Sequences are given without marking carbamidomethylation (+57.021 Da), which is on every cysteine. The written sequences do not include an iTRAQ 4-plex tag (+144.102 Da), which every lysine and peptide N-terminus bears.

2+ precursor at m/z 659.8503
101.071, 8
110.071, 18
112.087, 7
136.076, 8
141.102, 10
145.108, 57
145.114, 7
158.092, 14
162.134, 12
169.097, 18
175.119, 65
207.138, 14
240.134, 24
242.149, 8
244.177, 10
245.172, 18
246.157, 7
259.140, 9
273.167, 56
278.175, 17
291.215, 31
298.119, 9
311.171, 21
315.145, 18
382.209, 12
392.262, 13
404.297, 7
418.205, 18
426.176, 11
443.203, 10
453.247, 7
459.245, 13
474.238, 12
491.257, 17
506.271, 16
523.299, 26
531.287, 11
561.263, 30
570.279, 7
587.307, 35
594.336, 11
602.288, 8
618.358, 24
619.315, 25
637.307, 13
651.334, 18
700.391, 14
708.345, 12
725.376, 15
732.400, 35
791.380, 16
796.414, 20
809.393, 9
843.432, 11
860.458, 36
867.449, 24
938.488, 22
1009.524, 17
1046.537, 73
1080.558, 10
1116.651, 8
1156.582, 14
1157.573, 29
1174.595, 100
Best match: QWQIQSQTR - 99%
Mods: only the fixed ones; Molecular formula: C54[13C]3H91N18[15N]O17; Monoisotopic mass: 1317.6911 Da; Bond coverage: 6 of 8; From protein: Organic cation/carnitine transporter 2 (Slc22a5, Q9Z0E8); Organism: Mus musculus; Observed mass: 1317.686 Da; Residues the ladder does not order: S6-T8
Fragment annotation:
Imm-Q 101.071
Imm-R-NH3 112.087
tag ion 145.108
y1-NH3 158.092
y1 175.119
a1 245.172
y2-NH3 259.140
b1 273.167
b2 459.245
y4 491.257
b3-NH3 570.279
b3 587.307
y5-NH3 602.288
y5 619.315
precursor-NH3^2+ 651.334
b4 700.391
y6 732.400
y7-NH3 843.432
y7 860.458
y8 1046.537

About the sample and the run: The sample was taken from Mus musculus. Recorded for this sample: material: sperm; itraq mix: Cmtm4 knockout and wild type. The digest was prepared with trypsin. Analysis was carried out on Q Exactive.